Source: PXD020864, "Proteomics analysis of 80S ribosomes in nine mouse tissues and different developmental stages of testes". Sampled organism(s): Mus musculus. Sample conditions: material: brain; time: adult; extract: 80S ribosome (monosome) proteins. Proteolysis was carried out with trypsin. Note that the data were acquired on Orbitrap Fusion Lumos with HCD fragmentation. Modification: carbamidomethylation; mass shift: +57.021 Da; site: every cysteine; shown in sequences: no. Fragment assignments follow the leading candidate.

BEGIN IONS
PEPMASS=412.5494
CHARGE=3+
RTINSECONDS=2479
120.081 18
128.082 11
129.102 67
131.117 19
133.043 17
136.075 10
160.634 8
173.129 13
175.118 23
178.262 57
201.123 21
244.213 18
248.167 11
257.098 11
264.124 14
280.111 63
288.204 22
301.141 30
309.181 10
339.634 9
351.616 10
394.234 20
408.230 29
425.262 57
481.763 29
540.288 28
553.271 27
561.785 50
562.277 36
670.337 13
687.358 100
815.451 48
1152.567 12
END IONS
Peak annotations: 175.118 = y_1, 288.204 = y_2, 425.262 = y_3, 540.288 = y_4, 687.358 = y_5, 815.451 = y_6, 408.230 = y_6++, 481.763 = y_7++, 561.785 = y_8++, 670.337 = y_5-NH3, 553.271 = y_8-NH3++, 120.081 = imm. F, 133.043 = imm. C(cam)
Peptide: ICFKFDHLR (prob. 0.99)
Elemental formula: C57H86N16O13S; Calculated mass: 1234.6281 Da; Precursor mass error: -1.4 ppm; Bond coverage: 8 of 8; Protein: F-actin-capping protein subunit alpha-2 (Capza2, P47754); Position in protein: 94-102; Organism: Mus musculus; Order taken from the database: none